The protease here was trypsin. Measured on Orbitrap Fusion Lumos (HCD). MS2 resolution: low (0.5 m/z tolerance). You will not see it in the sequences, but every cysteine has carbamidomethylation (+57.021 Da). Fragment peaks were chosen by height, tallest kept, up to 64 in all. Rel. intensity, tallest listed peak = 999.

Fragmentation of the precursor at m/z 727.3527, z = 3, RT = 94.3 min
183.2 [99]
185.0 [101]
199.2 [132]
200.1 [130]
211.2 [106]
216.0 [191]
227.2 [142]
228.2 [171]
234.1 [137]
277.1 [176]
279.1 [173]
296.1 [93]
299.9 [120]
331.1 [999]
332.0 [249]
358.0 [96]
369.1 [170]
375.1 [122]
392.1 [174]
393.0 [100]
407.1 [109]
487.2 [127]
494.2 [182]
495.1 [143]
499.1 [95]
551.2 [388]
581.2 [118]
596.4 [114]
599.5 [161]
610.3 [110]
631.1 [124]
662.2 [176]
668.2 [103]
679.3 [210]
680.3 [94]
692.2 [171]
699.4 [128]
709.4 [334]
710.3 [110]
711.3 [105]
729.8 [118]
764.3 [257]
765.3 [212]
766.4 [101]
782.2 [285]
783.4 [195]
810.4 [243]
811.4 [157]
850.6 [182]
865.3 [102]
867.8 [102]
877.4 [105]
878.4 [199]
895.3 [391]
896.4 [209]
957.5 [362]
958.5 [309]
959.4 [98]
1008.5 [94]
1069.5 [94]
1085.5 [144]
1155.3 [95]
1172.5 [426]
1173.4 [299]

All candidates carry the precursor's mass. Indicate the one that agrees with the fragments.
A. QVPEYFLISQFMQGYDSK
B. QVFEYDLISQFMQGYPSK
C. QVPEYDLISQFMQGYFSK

Option B. The b and y ion matches total 5 for A, 15 for B and 7 for C.

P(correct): 99%
Annotation: {"y2-H2O": 216.0, "y2": 234.1, "y3": 331.1, "b3": 375.1, "y4": 494.2, "y5": 551.2, "y6-NH3": 662.2, "y6": 679.3, "y6 13C": 680.3, "b6": 782.2, "y7": 810.4, "y7 13C": 811.4, "b7-H2O": 877.4, "b7": 895.3, "b7 13C": 896.4, "y8": 957.5, "b8": 1008.5, "y9": 1085.5, "y10": 1172.5, "y10 13C": 1173.4}